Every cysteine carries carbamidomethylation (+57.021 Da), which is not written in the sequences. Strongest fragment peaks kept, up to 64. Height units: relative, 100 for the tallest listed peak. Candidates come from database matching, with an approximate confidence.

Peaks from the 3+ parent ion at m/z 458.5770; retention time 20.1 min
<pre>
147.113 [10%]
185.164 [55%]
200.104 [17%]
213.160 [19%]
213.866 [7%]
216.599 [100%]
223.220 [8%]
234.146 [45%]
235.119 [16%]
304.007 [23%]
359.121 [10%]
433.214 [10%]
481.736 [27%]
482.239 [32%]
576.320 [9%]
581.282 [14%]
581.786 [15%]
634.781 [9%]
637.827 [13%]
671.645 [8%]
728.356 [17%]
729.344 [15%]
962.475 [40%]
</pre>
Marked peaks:
| m/z | ion |
|---|---|
| 147.113 | y1 |
| 185.164 | a2 |
| 200.104 | internal AQ |
| 213.160 | b2 |
| 234.146 | y2 |
| 235.119 | internal PH |
| 433.214 | y7^2 |
| 481.736 | y8^2 |
| 482.239 | y8^2+i |
| 581.282 | y10^2 |
| 581.786 | y10^2+i |
| 637.827 | y11^2 |
| 728.356 | y6 |
| 962.475 | y8 |
Candidate: VLAQPHHELDSK
Reliability: confident, 99%
Other candidates: none
Mods: none; Chemical formula: C60H96N18O19; Theoretical neutral mass: 1372.7099 Da; Mass error: -0.5 ppm; Neutral mass: 1372.709 Da; Order not shown by the fragments: A3-Q4, H7-D10

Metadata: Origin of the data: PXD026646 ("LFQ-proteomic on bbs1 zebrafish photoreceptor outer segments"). The material is from Danio rerio. Protease used: trypsin. Tandem mass spectra were obtained on Q Exactive HF by means of HCD fragmentation.